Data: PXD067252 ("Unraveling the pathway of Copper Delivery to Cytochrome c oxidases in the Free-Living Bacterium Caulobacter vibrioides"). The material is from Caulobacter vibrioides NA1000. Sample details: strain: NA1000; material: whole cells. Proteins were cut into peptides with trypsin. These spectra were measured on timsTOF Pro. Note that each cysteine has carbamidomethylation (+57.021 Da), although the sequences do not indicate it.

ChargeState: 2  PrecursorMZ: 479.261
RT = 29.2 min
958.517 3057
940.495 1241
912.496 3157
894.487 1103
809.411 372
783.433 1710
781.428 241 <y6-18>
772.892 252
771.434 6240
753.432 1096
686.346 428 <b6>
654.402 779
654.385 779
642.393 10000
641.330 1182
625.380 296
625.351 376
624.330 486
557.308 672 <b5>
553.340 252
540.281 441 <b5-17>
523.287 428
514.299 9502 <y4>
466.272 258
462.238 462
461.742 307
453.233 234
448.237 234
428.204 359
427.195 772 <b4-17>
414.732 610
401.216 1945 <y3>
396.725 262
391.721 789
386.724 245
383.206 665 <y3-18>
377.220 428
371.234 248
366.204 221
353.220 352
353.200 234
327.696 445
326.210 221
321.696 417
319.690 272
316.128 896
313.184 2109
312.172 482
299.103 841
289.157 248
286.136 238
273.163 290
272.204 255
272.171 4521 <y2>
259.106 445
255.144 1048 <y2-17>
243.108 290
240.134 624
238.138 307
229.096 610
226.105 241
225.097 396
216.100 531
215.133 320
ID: ASERLERP
Certainty: 0.85
Mods: none
Formula: C39H68N14O14
Monoisotopic mass: 956.5039 Da
Explained intensity: 29%
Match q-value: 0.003
Source protein: Uncharacterized protein (CCNA_02372, A0A0H3CAA3)
Species: Caulobacter vibrioides
Order not fixed by the main ion series: A1-R4, R7-P8